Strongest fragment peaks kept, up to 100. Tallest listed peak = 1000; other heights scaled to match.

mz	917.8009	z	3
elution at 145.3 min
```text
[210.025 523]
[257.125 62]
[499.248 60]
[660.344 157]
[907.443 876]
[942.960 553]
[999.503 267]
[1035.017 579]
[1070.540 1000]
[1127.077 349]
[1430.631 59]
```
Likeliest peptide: IEQQLAALAPEHLQVLNESHMHSR (very likely)
Molecular formula: C118H191N37O37S; Calculated mass: 2750.3922 Da; Share of listed intensity explained: 84%; Bonds covered: 6 of 23; Neutral mass: 2750.381 Da
Explained peaks:
907.443  y15++
942.960  y16++ +A
999.503  y17++ +L
1035.017  y18++ +A
1070.540  y19++ +A
1127.077  y20++ +L
499.248  b4
257.125  int QQ

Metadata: Species sampled: Pseudomonas putida KT2440. Sample conditions: strain: PaW85 (KT2440 isogenic); material: whole cells; genotype: rluA deletion; medium: M9 glucose + casamino acids; time: mid-log phase. Proteolytic enzyme: trypsin. Instrument for these spectra: LTQ Orbitrap XL.